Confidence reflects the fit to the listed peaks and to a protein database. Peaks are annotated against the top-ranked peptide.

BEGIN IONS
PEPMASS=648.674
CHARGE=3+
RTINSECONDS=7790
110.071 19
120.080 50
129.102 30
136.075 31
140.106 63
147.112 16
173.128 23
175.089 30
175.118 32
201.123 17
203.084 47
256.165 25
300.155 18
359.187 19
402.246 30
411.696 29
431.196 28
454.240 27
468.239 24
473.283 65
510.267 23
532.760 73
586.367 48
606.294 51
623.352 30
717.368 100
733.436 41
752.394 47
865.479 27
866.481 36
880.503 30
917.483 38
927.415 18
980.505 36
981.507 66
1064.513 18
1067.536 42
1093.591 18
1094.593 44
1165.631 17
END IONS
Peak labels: Imm-H (110.07); Imm-F (120.08); y1 (175.12); b2 (300.16); y4 (402.25); b6^2 (411.70); b7^2 (468.24); y5 (473.28); b8^2 (532.76); y6 (586.37); b9^2 (606.29); y7 (733.44); y8 (880.50); b8 (1064.51)
Sequence: K[Propionyl]DHRDNLEFFLAGIGR 60%; else [Propionyl]-KDHRDNLEFFLAGIGR 15%; else anything else 25%

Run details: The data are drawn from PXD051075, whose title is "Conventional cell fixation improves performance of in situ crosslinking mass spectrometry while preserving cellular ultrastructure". The study covers Escherichia coli and Homo sapiens. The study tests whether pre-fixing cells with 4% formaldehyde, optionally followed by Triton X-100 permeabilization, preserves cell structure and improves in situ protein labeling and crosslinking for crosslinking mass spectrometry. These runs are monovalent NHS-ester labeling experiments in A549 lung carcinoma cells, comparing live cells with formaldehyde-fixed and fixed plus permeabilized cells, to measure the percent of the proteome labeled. Recorded for this sample: strain: A549; material: cells; treatment: 4% formaldehyde fixation; dose: 1 mM labeling reagent; time: 30 min labeling; medium: Ham's F-12K with 10% FBS. Protein digestion was performed with trypsin. Acquisition details: instrument Orbitrap Eclipse, fragmentation HCD.